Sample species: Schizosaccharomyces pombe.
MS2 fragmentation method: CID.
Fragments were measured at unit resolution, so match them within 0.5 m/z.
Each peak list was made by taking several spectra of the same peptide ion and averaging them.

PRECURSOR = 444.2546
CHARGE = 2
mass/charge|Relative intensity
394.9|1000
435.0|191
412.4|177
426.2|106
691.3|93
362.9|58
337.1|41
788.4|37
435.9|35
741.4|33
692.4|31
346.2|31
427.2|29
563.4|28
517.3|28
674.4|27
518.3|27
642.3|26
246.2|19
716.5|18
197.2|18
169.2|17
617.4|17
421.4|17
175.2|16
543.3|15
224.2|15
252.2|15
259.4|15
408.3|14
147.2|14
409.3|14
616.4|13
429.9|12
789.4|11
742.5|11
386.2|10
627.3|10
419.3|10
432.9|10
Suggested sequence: VPQM[+15.9949]AVVK
Probability: 0.99
Also possible: nothing close
PTMs: oxidation on M4
Formula: C39H70N10O11S
From protein: Sphingolipid C4-hydroxylase sur2 (sur2, O94298)
Protein positions: 60-67
Ions assigned: 394.9 y7^2+; 435.0 precursor-H2O^2+; 691.3 y6; 788.4 y7; 741.4 b7; 692.4 y6 isotope; 346.2 y6^2+; 563.4 y5; 674.4 y6-NH3; 642.3 b6; 789.4 y7 isotope; 742.5 b7 isotope